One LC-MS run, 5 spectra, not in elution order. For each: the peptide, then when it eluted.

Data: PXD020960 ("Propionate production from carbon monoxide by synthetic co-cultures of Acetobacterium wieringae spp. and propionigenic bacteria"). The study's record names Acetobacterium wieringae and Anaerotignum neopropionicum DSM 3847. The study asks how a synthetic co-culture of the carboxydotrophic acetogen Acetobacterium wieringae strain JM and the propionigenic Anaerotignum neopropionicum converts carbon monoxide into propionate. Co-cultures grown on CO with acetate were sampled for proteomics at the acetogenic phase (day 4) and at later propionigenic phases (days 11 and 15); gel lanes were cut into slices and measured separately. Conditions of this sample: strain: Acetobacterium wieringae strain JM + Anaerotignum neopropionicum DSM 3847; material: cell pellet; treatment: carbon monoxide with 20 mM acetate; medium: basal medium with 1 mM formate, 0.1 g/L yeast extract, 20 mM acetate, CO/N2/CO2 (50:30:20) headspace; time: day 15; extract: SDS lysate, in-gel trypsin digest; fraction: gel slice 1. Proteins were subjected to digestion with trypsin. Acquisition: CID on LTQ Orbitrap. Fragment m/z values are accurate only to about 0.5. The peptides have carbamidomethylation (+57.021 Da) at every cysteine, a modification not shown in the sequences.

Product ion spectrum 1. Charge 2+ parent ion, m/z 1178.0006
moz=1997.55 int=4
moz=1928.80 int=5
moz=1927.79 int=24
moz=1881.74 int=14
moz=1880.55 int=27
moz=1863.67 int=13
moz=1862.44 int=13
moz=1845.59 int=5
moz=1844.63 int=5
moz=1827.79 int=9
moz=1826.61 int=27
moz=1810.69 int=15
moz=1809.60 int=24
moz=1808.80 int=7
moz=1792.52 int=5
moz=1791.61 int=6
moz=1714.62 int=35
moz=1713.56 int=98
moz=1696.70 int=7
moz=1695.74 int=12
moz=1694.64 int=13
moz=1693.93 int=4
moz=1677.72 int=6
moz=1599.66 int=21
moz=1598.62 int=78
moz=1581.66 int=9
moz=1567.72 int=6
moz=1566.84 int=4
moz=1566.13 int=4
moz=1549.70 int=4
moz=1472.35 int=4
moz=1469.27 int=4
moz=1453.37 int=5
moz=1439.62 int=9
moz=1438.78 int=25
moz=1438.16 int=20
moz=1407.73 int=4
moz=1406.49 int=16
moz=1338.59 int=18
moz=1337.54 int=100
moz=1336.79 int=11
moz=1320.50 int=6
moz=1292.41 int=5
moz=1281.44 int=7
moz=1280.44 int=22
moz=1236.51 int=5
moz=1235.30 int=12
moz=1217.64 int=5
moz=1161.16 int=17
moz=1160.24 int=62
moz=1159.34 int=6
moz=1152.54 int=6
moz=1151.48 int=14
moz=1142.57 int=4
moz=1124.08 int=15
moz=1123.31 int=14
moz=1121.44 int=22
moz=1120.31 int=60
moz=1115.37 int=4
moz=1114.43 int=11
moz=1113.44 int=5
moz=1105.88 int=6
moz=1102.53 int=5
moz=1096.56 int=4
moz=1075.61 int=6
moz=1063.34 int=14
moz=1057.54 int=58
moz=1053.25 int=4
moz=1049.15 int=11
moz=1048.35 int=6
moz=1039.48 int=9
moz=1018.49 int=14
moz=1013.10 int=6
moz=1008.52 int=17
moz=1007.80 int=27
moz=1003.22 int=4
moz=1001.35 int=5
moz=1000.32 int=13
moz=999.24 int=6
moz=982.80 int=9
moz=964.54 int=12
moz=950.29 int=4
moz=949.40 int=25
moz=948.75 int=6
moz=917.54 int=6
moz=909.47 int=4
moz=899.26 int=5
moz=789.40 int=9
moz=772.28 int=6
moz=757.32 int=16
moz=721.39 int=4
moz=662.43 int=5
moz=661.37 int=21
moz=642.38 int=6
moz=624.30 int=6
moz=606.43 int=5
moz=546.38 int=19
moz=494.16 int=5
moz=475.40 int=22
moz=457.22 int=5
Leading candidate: IQVSTLDCTGCGNCQDACPAK, probability 99%
Peak labels: 457.22 y4-H2O, 475.40 y4, 546.38 y5, 624.30 b6-H2O, 642.38 b6, 661.37 y6, 662.43 y6 isotope, 757.32 b7, 772.28 y7-NH3, 789.40 y7, 917.54 b8, 949.40 y8, 950.29 y8 isotope, 964.54 y17++, 1000.32 b9-H2O, 1007.80 y18++, 1018.49 b9, 1057.54 y19++ or b10-H2O, 1063.34 y9, 1075.61 b10, 1102.53 y10-H2O, 1120.31 y10, 1121.44 y10 isotope, 1217.64 b11-H2O, 1235.30 b11, 1280.44 y11, 1281.44 y11 isotope, 1292.41 b12, 1320.50 y12-NH3, 1337.54 y12, 1338.59 y12 isotope, 1406.49 b13, 1438.78 y13, 1439.62 y13 isotope, 1549.70 b14-NH3, 1598.62 y14, 1599.66 y14 isotope, 1677.72 b15-NH3, 1694.64 b15, 1695.74 b15 isotope, 1713.56 y15, 1714.62 y15 isotope, 1791.61 b16-H2O, 1792.52 b16-H2O isotope, 1808.80 y16-H2O, 1809.60 b16 or y16-NH3, 1826.61 y16, 1827.79 y16 isotope, 1880.55 b17, 1881.74 b17 isotope, 1927.79 y17, 1928.80 y17 isotope
Retention time: 21.7 min

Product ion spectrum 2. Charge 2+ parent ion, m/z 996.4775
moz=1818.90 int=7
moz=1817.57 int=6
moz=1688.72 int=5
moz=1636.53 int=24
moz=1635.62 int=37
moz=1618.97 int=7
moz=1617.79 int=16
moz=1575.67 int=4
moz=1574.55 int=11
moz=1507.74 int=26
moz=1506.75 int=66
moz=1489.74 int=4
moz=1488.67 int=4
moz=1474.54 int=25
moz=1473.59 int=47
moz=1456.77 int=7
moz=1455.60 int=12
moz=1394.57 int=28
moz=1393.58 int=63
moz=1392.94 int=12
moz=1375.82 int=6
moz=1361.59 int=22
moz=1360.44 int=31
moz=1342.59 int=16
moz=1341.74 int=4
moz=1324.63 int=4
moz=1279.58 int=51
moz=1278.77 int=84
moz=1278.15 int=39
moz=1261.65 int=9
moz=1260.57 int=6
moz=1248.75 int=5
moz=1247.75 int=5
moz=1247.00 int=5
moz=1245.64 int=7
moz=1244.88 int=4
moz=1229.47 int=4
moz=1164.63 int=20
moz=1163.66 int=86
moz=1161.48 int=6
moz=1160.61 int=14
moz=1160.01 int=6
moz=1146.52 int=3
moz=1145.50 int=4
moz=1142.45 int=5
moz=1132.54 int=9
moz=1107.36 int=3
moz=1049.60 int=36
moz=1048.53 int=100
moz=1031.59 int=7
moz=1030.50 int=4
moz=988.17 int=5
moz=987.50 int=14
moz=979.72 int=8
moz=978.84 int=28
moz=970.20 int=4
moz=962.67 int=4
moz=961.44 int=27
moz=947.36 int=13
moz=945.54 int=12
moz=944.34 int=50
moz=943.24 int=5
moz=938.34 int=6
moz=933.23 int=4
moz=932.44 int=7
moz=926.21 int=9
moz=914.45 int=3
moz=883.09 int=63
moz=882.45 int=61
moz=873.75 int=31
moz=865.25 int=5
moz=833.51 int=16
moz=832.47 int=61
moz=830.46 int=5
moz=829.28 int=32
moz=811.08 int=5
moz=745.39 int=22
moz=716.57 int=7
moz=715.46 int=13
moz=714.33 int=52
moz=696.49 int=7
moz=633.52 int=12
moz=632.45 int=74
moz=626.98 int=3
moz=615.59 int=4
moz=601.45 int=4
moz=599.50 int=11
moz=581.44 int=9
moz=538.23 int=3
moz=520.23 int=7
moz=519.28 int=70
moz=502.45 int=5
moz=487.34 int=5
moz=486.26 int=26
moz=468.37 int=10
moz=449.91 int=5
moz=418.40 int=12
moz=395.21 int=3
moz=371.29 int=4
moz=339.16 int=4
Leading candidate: VEKELDDDSESIITNER, probability 99%
Peak labels: 339.16 b3-H2O, 418.40 y3, 468.37 b4-H2O, 486.26 b4, 487.34 b4 isotope, 519.28 y4, 520.23 y4 isotope, 581.44 b5-H2O, 599.50 b5, 632.45 y5, 633.52 y5 isotope, 696.49 b6-H2O, 714.33 b6, 715.46 b6 isotope, 745.39 y6, 829.28 b7, 830.46 b7 isotope, 832.47 y7, 833.51 y7 isotope, 882.45 y15++, 926.21 b8-H2O, 944.34 b8, 945.54 b8 isotope, 947.36 y16++, 961.44 y8, 987.50 precursor-H2O++, 1030.50 y9-H2O, 1048.53 y9, 1049.60 y9 isotope, 1132.54 a10, 1142.45 b10-H2O, 1145.50 y10-H2O, 1160.61 b10, 1161.48 b10 isotope, 1163.66 y10, 1164.63 y10 isotope, 1229.47 b11-H2O, 1260.57 y11-H2O, 1261.65 y11-NH3, 1278.77 y11, 1279.58 y11 isotope, 1342.59 b12-H2O, 1360.44 b12, 1361.59 b12 isotope, 1393.58 y12, 1394.57 y12 isotope, 1455.60 b13-H2O, 1473.59 b13, 1474.54 b13 isotope, 1488.67 y13-H2O, 1489.74 y13-NH3, 1506.75 y13, 1507.74 y13 isotope, 1574.55 b14, 1575.67 b14 isotope, 1617.79 y14-H2O, 1618.97 y14-H2O isotope, 1635.62 y14, 1636.53 y14 isotope, 1688.72 b15
Retention time: 23.2 min

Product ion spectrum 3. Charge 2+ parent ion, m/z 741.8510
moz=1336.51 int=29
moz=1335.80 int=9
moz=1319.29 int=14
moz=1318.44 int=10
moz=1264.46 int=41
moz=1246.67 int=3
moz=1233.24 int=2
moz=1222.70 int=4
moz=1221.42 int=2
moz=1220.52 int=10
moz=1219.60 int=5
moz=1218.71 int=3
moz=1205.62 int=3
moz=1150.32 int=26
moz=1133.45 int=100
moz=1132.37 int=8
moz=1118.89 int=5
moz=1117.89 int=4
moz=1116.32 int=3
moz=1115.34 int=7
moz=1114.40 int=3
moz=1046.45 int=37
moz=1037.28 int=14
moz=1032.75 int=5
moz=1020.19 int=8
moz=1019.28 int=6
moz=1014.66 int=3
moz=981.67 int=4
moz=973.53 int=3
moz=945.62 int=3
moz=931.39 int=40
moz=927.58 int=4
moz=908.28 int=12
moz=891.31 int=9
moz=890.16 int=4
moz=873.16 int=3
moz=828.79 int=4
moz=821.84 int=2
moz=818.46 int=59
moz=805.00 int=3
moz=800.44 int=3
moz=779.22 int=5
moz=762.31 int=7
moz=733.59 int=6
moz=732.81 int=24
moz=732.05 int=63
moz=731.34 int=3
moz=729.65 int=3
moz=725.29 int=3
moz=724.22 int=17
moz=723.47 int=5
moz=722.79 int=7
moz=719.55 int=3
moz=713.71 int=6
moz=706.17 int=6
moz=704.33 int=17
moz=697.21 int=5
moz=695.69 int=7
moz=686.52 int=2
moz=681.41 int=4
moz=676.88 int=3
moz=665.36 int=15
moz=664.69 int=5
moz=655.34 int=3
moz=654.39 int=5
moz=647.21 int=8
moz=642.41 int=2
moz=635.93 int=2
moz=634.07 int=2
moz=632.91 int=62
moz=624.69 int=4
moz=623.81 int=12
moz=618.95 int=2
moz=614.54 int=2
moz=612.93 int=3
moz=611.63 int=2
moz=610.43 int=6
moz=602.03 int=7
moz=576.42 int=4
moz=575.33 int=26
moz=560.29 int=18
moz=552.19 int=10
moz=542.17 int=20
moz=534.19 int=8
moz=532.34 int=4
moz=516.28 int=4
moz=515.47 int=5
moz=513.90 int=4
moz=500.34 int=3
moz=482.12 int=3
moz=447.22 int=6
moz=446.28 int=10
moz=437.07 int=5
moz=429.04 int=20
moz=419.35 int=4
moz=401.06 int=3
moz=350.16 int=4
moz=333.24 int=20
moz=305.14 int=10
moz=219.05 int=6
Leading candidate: AFMSDLNEELWK, probability 99%
Peak labels: 219.05 b2, 333.24 y2, 350.16 b3, 429.04 y3-NH3, 437.07 b4, 446.28 y3, 534.19 b5-H2O, 552.19 b5, 575.33 y4, 576.42 y4 isotope, 623.81 y10-H2O++, 632.91 y10++, 647.21 b6-H2O, 665.36 b6, 704.33 y5, 762.31 b7-NH3, 779.22 b7, 818.46 y6, 891.31 b8-NH3, 908.28 b8, 931.39 y7, 1019.28 b9-H2O, 1020.19 b9-NH3, 1037.28 b9, 1046.45 y8, 1132.37 b10-H2O, 1133.45 y9, 1150.32 b10, 1264.46 y10, 1318.44 b11-H2O, 1336.51 b11
Retention time: 43.2 min

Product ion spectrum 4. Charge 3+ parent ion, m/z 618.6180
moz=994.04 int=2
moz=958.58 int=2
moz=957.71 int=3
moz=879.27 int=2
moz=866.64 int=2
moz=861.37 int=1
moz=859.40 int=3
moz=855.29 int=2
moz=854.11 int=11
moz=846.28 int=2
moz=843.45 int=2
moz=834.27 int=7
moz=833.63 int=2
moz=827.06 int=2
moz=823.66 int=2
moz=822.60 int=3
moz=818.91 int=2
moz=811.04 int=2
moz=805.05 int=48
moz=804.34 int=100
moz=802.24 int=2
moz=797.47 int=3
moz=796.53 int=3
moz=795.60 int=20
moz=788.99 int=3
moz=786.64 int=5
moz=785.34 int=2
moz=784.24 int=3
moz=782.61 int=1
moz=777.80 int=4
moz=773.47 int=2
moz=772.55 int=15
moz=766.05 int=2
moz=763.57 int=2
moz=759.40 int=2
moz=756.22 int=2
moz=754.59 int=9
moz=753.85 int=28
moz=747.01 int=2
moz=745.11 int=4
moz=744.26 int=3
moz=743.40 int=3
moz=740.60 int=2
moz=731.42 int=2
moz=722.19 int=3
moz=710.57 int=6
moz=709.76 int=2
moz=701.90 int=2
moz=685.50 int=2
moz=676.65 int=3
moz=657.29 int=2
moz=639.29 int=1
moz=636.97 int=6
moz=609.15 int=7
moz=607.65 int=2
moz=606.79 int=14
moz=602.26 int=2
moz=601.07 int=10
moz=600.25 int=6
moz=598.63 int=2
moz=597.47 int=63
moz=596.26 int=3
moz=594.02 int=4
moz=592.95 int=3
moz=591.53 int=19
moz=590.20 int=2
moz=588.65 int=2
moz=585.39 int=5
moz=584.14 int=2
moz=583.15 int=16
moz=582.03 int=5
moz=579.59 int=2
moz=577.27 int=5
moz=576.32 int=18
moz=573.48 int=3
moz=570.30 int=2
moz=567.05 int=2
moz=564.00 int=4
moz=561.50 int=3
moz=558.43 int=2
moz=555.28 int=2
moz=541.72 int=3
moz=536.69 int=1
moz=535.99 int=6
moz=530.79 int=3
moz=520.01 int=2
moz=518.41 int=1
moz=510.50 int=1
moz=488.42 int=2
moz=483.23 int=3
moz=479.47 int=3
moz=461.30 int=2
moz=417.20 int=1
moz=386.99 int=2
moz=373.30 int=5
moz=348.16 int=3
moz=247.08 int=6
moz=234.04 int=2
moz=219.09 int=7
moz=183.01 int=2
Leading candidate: M[Oxidation]VTSM[Oxidation]SDINASSHNISK, probability 99%
Peak labels: 219.09 a2, 247.08 b2, 348.16 b3, 461.30 y4, 576.32 b11-H2O++, 636.97 y12++, 753.85 y14++, 754.59 b14++, 772.55 y7, 773.47 y7 isotope, 784.24 b7, 795.60 y15-H2O++, 804.34 y15++, 843.45 y8, 854.11 y16++
Retention time: 14.6 min

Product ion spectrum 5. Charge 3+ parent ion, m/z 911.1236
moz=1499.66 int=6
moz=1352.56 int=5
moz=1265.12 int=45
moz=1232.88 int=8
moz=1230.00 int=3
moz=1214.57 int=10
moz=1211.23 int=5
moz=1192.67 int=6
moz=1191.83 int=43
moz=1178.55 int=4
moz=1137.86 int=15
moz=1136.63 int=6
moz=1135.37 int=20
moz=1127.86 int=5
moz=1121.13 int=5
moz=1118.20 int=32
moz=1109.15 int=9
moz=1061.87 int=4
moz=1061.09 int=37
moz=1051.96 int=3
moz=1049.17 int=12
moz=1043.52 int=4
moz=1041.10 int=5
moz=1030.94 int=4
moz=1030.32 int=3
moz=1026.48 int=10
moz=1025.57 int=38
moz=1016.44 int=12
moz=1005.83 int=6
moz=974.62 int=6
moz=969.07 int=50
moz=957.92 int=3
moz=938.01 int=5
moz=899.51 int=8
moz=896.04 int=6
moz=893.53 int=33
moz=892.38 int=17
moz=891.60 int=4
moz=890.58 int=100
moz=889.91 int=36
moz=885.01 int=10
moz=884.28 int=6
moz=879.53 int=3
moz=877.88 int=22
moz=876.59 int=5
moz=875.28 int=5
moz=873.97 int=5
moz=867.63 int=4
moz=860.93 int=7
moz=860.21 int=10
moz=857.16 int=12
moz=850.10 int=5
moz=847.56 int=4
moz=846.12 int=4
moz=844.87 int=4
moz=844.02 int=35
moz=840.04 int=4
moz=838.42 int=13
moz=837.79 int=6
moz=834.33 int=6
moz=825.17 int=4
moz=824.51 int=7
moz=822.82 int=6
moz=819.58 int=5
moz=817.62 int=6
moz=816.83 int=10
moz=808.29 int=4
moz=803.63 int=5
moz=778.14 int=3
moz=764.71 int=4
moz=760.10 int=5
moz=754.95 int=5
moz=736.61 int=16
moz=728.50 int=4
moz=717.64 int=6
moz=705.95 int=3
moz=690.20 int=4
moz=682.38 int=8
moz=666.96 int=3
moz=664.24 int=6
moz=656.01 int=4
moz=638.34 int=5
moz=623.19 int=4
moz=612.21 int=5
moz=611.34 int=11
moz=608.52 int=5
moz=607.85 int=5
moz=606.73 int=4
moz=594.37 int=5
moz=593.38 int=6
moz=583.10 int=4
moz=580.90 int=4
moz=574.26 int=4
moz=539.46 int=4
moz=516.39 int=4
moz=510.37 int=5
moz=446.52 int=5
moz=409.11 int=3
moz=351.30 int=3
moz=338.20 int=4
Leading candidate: TTM[Oxidation]FNALTGSSQYVGNWPGVTVEKK, probability 99%
Peak labels: 611.34 b5, 612.21 b5 isotope, 664.24 b6-H2O, 844.02 y23+++, 857.16 y8, 889.91 y16++, 969.07 y18++, 1016.44 y19-H2O++, 1025.57 y19++, 1043.52 y9, 1061.09 y20++, 1109.15 y21-H2O++, 1118.20 y21++, 1191.83 y22++, 1214.57 y11, 1265.12 y23++
Retention time: 37.0 min